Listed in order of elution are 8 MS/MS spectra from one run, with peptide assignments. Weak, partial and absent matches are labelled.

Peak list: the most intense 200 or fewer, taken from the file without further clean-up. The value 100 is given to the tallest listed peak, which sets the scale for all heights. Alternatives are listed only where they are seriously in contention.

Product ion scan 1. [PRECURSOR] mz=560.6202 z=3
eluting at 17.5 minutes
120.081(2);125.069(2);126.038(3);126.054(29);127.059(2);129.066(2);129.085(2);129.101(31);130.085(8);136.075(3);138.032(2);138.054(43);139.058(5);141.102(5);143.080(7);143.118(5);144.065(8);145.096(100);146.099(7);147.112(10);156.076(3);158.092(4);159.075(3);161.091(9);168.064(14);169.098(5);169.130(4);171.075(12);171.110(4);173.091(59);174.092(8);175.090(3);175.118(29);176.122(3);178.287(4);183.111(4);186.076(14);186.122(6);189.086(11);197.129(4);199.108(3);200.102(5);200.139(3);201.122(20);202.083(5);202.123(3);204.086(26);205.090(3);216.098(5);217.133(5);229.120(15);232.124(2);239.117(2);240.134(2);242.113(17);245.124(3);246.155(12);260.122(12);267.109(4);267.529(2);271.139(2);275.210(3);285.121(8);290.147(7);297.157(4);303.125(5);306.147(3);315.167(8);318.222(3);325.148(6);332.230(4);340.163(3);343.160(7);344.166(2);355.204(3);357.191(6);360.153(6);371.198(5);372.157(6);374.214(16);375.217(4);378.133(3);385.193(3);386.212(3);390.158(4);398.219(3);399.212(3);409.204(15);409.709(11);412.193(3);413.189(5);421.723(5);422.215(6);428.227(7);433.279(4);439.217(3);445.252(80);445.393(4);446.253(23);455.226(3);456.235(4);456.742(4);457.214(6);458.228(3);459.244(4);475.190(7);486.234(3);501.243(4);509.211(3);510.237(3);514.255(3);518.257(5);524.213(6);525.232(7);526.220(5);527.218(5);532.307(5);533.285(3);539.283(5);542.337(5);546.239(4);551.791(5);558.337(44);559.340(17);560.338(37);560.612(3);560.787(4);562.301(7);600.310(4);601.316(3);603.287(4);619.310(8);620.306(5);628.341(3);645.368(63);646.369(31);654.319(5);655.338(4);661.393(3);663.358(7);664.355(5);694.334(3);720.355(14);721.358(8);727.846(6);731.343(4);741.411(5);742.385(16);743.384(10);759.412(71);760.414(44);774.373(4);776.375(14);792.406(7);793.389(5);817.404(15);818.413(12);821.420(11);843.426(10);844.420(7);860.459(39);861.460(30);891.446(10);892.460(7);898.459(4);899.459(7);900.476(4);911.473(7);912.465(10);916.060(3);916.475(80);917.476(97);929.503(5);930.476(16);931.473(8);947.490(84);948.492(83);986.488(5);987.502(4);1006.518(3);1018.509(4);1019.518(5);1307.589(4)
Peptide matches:
1. KPFDDAK[Carbamidomethyl]C[Carbamidomethyl]VESAKK, probability 0.30
Labelled peaks:
120.081 F immonium
129.101 y1-H2O
130.085 y1-NH3
147.112 y1
275.210 y2
433.279 y4
510.237 b8²⁺
539.283 y9²⁺
603.287 b5
654.319 y11²⁺
661.393 y6
727.846 y12²⁺
776.375 y13²⁺
821.420 y7
1006.518 y8

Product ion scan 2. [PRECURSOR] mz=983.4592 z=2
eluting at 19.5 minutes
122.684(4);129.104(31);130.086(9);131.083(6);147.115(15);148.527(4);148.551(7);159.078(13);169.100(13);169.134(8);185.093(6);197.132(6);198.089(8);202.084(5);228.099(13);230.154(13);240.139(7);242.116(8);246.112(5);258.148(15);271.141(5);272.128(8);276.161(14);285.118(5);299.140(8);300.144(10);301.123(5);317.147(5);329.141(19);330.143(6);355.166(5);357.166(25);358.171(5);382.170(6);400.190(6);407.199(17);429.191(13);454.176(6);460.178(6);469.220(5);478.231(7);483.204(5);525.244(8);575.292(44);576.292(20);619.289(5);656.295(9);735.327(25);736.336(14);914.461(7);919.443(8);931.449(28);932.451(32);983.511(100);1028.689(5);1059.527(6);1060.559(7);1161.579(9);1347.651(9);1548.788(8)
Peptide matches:
1. ASGTTSNGETKPVC[Carbamidomethyl]PAMEK as its M+1 isotope, probability 0.99
Matched intensity: 52%
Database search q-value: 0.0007
Labelled peaks:
129.104 y1-H2O
130.086 y1-NH3
131.083 a2
147.115 y1
159.078 b2
198.089 b3-H2O
228.099 SGT-H2O internal
246.112 SGT internal
258.148 y2-H2O
276.161 y2
299.140 b4-H2O
317.147 b4
357.166 PVC[Carbamidomethyl] internal
358.171 PVC[Carbamidomethyl] internal+i
400.190 b5-H2O
407.199 y3
478.231 y4
575.292 y5
576.292 y5+i
656.295 PVC[Carbamidomethyl]PAM internal
735.327 y6
736.336 y6+i
931.449 y8
932.451 y8+i
1059.527 y9

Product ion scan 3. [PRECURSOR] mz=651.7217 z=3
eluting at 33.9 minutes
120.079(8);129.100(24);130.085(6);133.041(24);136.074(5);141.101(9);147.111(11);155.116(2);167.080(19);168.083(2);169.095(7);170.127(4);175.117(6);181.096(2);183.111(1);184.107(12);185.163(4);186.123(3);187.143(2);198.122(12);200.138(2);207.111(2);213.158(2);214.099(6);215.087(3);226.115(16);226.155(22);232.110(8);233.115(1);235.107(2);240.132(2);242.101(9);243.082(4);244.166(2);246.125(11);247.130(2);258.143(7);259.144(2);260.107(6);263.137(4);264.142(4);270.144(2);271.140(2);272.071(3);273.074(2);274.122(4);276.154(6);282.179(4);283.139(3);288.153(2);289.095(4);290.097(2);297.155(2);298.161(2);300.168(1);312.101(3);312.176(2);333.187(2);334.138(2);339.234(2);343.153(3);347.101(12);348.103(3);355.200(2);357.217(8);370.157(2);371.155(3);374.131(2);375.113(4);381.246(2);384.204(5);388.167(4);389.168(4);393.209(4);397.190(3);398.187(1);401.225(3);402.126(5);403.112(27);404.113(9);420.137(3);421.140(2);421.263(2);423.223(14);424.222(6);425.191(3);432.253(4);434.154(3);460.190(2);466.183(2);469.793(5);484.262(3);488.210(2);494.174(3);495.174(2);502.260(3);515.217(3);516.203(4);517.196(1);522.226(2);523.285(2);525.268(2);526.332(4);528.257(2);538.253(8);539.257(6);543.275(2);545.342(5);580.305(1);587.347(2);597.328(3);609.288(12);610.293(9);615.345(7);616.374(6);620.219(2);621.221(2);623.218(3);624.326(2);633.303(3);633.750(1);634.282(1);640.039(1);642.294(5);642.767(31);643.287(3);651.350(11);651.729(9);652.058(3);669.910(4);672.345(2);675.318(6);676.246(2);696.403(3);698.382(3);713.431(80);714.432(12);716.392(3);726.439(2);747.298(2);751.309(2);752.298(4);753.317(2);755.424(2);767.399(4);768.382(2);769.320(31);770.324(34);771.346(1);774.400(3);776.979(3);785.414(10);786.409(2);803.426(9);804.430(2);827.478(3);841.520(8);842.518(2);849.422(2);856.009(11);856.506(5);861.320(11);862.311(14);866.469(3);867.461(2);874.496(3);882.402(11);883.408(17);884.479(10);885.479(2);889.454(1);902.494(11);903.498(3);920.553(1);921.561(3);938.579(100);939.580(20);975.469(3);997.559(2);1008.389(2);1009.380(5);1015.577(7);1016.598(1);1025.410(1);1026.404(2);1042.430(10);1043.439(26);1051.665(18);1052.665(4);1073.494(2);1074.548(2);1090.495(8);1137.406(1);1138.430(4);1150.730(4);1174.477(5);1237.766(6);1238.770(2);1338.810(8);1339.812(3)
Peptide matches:
1. GK[Carbamidomethyl]GTTITSVLPKPALVASR, probability 0.65
2. [Carbamidomethyl]-GKGTTITSVLPKPALVASR, probability 0.05
Labelled peaks for the leading candidate:
175.117 y1
226.115 b2-NH3
240.132 VAS-H2O internal
258.143 VAS internal
259.144 VAS internal+i
282.179 PAL internal
283.139 b3-NH3
300.168 b3
333.187 y3
357.217 y7²⁺
381.246 PALV internal
393.209 b8-H2O²⁺
421.263 y8²⁺
432.253 y4
469.793 y9²⁺
502.260 b5
526.332 y10²⁺
545.342 y5
587.347 a6
597.328 b6-H2O
615.345 b6
616.374 y6
669.910 y13²⁺
696.403 y7-NH3
698.382 b7-H2O
713.431 y7
714.432 y7+i
716.392 b7
776.979 y15²⁺
785.414 b8-H2O
803.426 b8
804.430 b8+i
841.520 y8
842.518 y8+i
856.009 y17²⁺
856.506 y17²⁺+i
874.496 a9
884.479 b9-H2O
885.479 b9-H2O+i
902.494 b9
903.498 b9+i
921.561 y9-NH3
938.579 y9
939.580 y9+i
997.559 b10-H2O
1015.577 b10
1051.665 y10
1052.665 y10+i
1150.730 y11
1237.766 y12
1238.770 y12+i
1338.810 y13
1339.812 y13+i

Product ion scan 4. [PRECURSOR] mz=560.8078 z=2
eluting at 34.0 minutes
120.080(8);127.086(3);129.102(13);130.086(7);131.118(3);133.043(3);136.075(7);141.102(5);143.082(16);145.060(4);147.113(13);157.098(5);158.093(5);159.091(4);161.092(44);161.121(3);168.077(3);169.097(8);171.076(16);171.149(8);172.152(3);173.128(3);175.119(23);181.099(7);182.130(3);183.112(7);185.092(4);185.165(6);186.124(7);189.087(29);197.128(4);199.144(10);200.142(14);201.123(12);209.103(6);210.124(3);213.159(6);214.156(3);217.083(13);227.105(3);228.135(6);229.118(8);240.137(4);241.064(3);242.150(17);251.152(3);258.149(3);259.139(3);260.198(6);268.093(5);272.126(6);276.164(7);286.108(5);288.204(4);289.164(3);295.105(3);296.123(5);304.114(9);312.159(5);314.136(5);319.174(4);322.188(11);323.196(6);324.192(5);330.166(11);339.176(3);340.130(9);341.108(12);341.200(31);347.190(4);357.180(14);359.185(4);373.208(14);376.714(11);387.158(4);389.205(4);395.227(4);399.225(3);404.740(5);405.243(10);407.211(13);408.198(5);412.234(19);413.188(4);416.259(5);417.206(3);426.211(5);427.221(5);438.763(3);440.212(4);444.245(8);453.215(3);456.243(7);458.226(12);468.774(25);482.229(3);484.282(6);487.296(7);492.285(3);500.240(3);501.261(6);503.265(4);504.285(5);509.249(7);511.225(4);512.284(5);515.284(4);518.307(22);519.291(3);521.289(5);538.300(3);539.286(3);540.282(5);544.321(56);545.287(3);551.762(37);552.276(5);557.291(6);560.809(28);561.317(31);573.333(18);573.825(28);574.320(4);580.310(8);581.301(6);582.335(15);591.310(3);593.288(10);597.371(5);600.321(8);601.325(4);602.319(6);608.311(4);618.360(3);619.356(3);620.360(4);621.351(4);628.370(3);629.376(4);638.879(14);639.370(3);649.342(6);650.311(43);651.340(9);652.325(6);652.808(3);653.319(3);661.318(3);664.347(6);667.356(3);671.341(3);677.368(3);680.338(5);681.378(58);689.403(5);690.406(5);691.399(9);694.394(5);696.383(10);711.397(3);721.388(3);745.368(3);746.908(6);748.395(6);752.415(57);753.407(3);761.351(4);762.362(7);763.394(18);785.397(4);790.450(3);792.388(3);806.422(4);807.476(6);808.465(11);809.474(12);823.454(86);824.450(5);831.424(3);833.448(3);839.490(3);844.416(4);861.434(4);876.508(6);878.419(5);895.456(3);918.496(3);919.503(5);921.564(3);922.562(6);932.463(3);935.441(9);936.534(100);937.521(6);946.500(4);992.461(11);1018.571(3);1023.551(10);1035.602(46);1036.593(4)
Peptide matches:
1. PSEILHAPEK, probability 0.75
Labelled peaks:
129.102 y1-H2O
130.086 y1-NH3
147.113 y1
157.098 a2
185.092 b2
258.149 y2-H2O
296.123 b3-H2O
314.136 b3
373.208 y3
399.225 a4
427.221 b4
444.245 y4
503.265 y9-H2O²⁺
512.284 y9²⁺
560.809 p²⁺
581.301 y5
677.368 b6
694.394 y6
748.395 b7
790.450 y7-NH3
807.476 y7
918.496 y8-H2O
919.503 y8-NH3
936.534 y8
1023.551 y9

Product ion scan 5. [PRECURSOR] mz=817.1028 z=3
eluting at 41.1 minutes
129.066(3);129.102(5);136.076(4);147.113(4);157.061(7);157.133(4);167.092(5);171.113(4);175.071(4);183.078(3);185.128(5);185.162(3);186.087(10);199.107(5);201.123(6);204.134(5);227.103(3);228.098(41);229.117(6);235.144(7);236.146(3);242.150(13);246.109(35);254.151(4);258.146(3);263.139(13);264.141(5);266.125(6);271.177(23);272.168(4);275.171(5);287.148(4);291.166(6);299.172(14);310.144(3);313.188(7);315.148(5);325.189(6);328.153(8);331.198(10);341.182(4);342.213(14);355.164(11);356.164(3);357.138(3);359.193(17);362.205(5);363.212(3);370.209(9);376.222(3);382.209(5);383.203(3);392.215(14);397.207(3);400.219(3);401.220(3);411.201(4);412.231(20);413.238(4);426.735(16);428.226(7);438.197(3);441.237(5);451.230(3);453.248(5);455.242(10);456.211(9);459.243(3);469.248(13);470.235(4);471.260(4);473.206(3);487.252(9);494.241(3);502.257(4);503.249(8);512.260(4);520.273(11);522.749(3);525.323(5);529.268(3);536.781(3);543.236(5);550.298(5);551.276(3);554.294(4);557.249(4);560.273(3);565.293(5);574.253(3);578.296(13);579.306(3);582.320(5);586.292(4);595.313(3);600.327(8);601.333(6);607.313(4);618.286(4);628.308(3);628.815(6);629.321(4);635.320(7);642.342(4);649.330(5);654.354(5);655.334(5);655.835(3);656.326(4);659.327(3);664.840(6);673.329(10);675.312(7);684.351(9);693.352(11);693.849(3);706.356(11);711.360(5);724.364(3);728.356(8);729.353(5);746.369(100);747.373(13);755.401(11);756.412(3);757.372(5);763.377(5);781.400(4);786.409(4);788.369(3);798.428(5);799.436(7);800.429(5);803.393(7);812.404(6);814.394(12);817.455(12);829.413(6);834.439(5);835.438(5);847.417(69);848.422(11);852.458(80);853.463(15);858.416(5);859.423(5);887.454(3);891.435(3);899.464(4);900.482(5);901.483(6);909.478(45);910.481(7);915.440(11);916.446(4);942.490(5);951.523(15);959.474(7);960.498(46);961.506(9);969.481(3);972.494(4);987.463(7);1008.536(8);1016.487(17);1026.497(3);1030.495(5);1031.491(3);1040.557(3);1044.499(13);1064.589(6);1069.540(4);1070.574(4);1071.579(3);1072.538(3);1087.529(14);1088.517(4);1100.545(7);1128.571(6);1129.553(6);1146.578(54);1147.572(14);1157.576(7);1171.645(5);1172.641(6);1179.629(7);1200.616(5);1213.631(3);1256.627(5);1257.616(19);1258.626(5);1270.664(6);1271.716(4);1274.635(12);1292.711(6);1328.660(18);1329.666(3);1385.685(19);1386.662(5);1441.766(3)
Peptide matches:
1. AGGLATTGDK[Carbamidomethyl]DILDIVPTEIHQK, probability 0.70
Labelled peaks:
129.066 b2
129.102 y1-H2O
147.113 y1
186.087 b3
242.150 GLA internal
258.146 y2-NH3
271.177 a4
275.171 y2
299.172 b4
328.153 PTE internal
342.213 a5
370.209 b5
412.231 y3
413.238 y3+i
426.735 y7²⁺
441.237 PTEI internal
453.248 b6-H2O
471.260 b6
522.749 b11²⁺
525.323 y4
554.294 b7-H2O
578.296 PTEIH internal
654.354 y5
684.351 b14-H2O²⁺
693.352 b14²⁺
693.849 b14²⁺+i
706.356 PTEIHQ internal
755.401 y6
799.436 b16²⁺
834.439 y7-H2O
835.438 y7-NH3
852.458 y7
853.463 y7+i
951.523 y8
1026.497 b11-H2O
1040.557 y18²⁺
1044.499 b11
1064.589 y9
1157.576 b12
1179.629 y10
1270.664 b13
1292.711 y11
1385.685 b14

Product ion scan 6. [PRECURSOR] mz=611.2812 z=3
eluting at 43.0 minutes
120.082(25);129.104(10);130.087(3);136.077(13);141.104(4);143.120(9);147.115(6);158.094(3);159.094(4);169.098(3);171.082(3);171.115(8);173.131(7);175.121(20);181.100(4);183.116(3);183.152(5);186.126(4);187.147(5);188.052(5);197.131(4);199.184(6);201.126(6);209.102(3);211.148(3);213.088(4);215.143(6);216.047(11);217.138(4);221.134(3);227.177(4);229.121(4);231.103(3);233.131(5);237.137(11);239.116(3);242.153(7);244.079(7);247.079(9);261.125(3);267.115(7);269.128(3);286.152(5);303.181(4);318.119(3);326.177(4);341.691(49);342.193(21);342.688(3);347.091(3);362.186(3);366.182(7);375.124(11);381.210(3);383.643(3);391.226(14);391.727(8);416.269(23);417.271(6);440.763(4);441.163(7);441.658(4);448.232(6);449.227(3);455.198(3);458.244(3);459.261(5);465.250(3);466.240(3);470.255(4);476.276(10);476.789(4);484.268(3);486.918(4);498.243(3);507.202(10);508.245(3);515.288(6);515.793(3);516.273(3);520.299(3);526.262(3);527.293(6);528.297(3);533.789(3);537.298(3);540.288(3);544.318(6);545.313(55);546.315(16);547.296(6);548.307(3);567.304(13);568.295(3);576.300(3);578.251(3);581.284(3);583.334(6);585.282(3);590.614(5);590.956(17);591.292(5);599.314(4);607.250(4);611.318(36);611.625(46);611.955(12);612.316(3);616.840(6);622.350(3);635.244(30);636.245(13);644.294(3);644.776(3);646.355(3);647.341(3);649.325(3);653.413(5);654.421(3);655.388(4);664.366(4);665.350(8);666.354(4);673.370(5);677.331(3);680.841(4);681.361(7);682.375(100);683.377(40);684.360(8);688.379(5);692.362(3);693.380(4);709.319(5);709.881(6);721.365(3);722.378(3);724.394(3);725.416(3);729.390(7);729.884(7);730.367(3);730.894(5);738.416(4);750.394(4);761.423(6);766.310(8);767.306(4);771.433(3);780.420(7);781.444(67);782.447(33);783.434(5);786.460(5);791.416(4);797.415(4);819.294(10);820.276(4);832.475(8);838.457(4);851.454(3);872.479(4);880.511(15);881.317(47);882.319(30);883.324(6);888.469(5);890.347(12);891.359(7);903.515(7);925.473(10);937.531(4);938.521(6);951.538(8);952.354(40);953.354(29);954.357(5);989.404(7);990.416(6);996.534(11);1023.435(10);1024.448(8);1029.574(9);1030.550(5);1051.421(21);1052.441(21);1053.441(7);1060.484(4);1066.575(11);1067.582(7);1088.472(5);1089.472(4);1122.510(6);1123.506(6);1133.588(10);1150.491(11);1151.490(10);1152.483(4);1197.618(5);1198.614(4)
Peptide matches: unidentified

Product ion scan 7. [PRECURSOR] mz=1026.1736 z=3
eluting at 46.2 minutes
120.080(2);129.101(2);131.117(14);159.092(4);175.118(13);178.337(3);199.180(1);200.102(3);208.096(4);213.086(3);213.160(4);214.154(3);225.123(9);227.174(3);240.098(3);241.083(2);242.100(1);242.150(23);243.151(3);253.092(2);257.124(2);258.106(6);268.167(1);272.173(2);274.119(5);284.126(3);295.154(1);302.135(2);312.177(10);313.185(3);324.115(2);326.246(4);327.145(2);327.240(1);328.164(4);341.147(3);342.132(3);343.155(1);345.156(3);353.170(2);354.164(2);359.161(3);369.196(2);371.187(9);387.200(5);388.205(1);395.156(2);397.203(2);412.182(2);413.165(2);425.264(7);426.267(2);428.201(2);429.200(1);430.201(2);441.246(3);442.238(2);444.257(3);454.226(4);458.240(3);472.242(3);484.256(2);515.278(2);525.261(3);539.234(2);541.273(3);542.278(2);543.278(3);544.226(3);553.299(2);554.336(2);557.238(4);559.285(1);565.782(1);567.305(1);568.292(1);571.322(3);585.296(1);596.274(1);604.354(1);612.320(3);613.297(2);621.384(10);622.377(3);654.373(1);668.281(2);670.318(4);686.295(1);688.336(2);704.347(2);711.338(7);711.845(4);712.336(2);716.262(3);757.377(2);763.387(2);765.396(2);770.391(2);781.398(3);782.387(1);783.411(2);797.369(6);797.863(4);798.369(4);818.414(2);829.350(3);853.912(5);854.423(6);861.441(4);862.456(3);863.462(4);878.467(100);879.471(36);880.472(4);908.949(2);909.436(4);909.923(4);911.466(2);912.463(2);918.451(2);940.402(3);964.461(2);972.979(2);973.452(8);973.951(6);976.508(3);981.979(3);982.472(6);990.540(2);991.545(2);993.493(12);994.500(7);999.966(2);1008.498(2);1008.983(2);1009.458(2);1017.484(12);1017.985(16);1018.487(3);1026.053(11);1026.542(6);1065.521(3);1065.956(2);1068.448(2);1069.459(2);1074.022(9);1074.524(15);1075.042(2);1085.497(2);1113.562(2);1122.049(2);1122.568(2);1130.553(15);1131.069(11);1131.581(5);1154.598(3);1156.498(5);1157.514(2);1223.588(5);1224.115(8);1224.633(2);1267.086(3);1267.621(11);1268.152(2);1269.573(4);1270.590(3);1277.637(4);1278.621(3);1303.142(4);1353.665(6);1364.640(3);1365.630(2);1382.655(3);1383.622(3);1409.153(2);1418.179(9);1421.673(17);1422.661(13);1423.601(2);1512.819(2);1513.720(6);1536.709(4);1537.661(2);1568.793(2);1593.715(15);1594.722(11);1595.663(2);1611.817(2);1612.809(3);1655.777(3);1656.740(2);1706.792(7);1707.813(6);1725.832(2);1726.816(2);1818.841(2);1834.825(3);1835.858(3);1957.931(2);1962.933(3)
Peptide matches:
1. LQETASWLLAQQ[Deamidated]LGDGSFHDPC[Carbamidomethyl]PVIHR, probability 0.45
2. LQETASWLLAQ[Deamidated]QLGDGSFHDPC[Carbamidomethyl]PVIHR, probability 0.15
Labelled peaks for the leading candidate:
120.080 F immonium
159.092 W immonium
175.118 y1
199.180 LL-CO internal
200.102 AQ internal
213.086 DP internal
213.160 VI internal
214.154 a2
225.123 b2-NH3
227.174 LL internal
242.150 b2
243.151 b2+i
253.092 HD internal
274.119 SW internal
284.126 ETA-H2O internal
295.154 y2-NH3
302.135 ETA internal
312.177 y2
313.185 LAQ internal
327.145 ASW-H2O internal
345.156 ASW internal
354.164 b3-NH3
371.187 b3
387.200 SWL internal
388.205 SWL internal+i
425.264 y3
426.267 y3+i
454.226 b4-H2O
458.240 ASWL internal
472.242 b4
525.261 b5-H2O
543.278 b5
565.782 y9²⁺
604.354 y5-NH3
621.384 y5
711.338 y12²⁺
711.845 y12²⁺+i
781.398 y6
797.369 y14²⁺
797.863 y14²⁺+i
798.369 y14²⁺+2i
853.912 y15²⁺
861.441 y7-NH3
878.467 y7
879.471 y7+i
880.472 y7+2i
909.436 y16-H2O²⁺
909.923 y16-NH3²⁺
911.466 b8-H2O
912.463 b8-H2O+i
973.452 y17-H2O²⁺
973.951 y17-H2O²⁺+i
982.472 y17²⁺
993.493 y8
994.500 y8+i
1008.983 y18-H2O²⁺
1009.458 y18-NH3²⁺
1065.521 y19-H2O²⁺
1074.524 y19²⁺
1122.049 y20-H2O²⁺
1122.568 y20-NH3²⁺
1130.553 y9
1131.069 y20²⁺
1224.115 y21²⁺
1224.633 b11-NH3
1267.621 y22²⁺
1277.637 y10
1303.142 y23²⁺
1353.665 y24²⁺
1364.640 y11
1409.153 y25-H2O²⁺
1418.179 y25²⁺
1421.673 y12
1536.709 y13
1593.715 y14
1594.722 y14+i
1706.792 y15
1818.841 y16-NH3
1835.858 y16

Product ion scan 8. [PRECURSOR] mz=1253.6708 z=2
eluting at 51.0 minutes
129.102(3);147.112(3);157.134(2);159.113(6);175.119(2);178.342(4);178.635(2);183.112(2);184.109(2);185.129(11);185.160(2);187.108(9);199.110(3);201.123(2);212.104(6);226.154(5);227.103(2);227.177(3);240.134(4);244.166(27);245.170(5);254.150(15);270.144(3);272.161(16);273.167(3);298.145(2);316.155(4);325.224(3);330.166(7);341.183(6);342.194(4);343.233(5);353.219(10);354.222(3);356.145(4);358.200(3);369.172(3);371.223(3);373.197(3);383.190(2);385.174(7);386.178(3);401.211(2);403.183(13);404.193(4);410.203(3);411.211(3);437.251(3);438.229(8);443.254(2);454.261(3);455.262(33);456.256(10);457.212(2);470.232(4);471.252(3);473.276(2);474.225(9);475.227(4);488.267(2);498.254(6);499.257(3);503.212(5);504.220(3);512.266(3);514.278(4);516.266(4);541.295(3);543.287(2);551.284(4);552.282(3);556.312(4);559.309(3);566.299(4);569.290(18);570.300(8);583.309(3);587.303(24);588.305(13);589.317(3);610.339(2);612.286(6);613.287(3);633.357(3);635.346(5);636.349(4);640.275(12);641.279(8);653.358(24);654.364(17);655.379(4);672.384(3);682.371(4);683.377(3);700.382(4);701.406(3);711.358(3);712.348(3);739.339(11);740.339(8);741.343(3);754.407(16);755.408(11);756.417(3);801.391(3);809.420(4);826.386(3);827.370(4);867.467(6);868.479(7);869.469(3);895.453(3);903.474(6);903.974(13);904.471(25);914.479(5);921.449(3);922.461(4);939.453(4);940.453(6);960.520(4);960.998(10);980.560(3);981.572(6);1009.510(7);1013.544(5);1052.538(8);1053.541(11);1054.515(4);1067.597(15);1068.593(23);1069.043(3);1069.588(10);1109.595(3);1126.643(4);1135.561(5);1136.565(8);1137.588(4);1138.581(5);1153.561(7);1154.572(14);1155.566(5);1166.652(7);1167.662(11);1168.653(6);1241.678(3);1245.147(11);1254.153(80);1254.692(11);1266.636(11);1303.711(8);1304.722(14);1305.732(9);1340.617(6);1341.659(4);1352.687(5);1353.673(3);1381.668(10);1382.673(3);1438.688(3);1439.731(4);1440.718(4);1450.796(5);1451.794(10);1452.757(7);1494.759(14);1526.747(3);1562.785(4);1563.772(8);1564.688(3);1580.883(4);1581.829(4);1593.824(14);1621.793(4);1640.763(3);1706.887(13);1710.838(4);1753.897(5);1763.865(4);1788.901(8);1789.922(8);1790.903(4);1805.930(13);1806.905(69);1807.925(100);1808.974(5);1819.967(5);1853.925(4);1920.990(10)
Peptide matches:
1. IASVTDIPEEFHVSLLTPTPNPK as its M+1 isotope, probability 0.99
Matched intensity: 41%
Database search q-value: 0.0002
Labelled peaks:
129.102 y1-H2O
147.112 y1
157.134 a2
185.129 b2
226.154 y2-H2O
244.166 y2
245.170 y2+i
254.150 b3-H2O
272.161 b3
273.167 b3+i
330.166 TDI internal
341.183 y3-NH3
343.233 a4
353.219 b4-H2O
354.222 b4-H2O+i
356.145 PEE internal
371.223 b4
403.183 SVTD internal
410.203 PTPN internal
437.251 y4-H2O
438.229 y4-NH3
454.261 b5-H2O
455.262 y4
503.212 PEEF internal
504.220 PEEF internal+i
556.312 y5
559.309 a6
569.290 b6-H2O
587.303 b6
588.305 b6+i
635.346 y6-H2O
636.349 y6-H2O+i
640.275 PEEFH internal
641.279 PEEFH internal+i
653.358 y6
654.364 y6+i
682.371 b7-H2O
683.377 b7-H2O+i
700.382 b7
739.339 PEEFHV internal
740.339 PEEFHV internal+i
741.343 PEEFHV internal+2i
754.407 y7
755.408 y7+i
756.417 y7+2i
867.467 b16-H2O²⁺
903.474 y16²⁺
903.974 y16²⁺+i
904.471 y16²⁺+2i
980.560 y9
981.572 y9+i
1067.597 y10
1068.593 y10+i
1069.588 y10+2i
1166.652 y11
1167.662 y11+i
1303.711 y12
1304.722 y12+i
1305.732 y12+2i
1450.796 y13
1451.794 y13+i
1788.901 y16-NH3
1805.930 y16

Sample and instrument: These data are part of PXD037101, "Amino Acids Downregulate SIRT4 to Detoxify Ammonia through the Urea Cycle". Organism: Mus musculus. The study asks how amino acids regulate ammonia removal and shows that SIRT4 removes lysine carbamylation from ornithine transcarbamylase (OTC K307) to inactivate it. These two runs are carbamyl-lysine-enriched peptide analyses of mouse liver, used to screen for carbamylated proteins. Sample details: material: liver; extract: carbamyl-lysine peptide immunoenrichment. Protease for the digest: trypsin. Measured on Orbitrap Fusion Lumos (HCD).